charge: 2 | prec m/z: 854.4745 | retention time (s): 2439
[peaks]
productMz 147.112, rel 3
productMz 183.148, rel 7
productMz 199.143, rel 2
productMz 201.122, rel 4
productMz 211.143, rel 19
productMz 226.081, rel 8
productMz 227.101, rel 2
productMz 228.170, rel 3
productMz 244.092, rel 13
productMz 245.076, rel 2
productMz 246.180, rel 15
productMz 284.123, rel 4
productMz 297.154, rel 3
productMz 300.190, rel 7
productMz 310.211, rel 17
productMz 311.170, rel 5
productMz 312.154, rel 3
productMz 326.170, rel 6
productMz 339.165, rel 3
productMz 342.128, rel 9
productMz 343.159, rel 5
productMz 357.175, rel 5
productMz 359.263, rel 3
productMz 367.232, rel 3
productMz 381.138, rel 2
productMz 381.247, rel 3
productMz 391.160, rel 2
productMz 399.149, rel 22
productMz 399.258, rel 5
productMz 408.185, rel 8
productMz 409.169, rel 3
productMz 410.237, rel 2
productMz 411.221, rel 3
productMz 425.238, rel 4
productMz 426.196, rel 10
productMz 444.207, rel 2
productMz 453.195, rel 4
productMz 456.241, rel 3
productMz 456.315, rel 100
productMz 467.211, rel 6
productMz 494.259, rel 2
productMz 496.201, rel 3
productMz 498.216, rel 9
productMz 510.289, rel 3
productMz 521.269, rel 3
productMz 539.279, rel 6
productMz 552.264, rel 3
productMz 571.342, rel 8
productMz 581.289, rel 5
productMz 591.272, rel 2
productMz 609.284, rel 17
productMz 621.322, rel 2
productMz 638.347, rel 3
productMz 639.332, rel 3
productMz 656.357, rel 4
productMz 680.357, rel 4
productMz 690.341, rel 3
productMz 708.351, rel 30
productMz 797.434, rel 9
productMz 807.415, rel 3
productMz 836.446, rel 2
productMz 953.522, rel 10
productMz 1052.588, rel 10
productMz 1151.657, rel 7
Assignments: 147.112 is y1, 183.148 is PL-CO internal, 199.143 is VV internal, 201.122 is IS internal, 211.143 is PL internal, 226.081 is b2-H2O, 227.101 is PE internal, 228.170 is y2-H2O, 244.092 is b2, 245.076 is ED internal, 246.180 is y2, 284.123 is GPE internal, 300.190 is SLV internal, 310.211 is PLV internal, 326.170 is DPL internal, 339.165 is b3-H2O, 342.128 is PED internal, 357.175 is b3, 359.263 is y3, 399.149 is GPED internal, 399.258 is SLVV internal, 425.238 is DPLV internal, 426.196 is b4-H2O, 444.207 is b4, 456.315 is y4, 539.279 is b5-H2O, 552.264 is PEDPL internal, 571.342 is y5, 638.347 is b6-H2O, 639.332 is b6-NH3, 656.357 is b6, 797.434 is y7, 836.446 is y8-H2O, 953.522 is y9, 1052.588 is y10, 1151.657 is y11
Top candidate: ENISLVVVGPEDPLVK
Probability correct: 99%
PTMs: none; Calculated mass: 1706.9455 Da; Error: -6.4 ppm; Share of listed intensity explained: 71%; Cleavages seen: 12 of 15; Taxon: Flavobacterium johnsoniae; Order taken from the database: E1-N2, V8-G9, P10-E11

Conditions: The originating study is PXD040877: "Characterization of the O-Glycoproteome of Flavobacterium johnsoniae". The sample was taken from Flavobacterium johnsoniae UW101. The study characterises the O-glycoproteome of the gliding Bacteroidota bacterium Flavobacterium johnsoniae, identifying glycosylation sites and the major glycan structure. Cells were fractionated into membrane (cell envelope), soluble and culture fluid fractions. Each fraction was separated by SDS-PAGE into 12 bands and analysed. Sample details: strain: UW101; material: soluble fraction; extract: SDS-PAGE gel bands, trypsin digest. Digest: trypsin. Instrument of acquisition: Orbitrap Fusion Lumos.